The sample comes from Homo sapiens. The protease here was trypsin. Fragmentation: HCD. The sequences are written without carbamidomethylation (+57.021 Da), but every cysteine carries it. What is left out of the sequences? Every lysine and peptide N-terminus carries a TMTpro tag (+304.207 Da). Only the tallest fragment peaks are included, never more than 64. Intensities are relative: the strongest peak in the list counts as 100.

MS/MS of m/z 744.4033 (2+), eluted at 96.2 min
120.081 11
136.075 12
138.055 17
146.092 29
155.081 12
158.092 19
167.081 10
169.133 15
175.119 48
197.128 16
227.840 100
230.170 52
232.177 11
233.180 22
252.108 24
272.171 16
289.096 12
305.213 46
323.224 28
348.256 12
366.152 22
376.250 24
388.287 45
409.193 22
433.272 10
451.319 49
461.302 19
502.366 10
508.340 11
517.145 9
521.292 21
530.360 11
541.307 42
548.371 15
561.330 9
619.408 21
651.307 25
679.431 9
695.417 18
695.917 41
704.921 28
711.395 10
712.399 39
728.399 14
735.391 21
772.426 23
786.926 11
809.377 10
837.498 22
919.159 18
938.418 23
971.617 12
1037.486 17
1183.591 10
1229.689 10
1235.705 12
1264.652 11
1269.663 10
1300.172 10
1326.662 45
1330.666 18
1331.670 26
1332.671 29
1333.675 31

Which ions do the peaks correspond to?
ion	m/z
intact tag	305.21
a1	348.26
b1	376.25
y1	451.32
b3	651.31
y3	679.43
precursor-H2O²⁺	735.39
b5	809.38
y5	837.50
b6	938.42
b7	1037.49

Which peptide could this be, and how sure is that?
ACDSAEVK
Match confidence: confident, 99%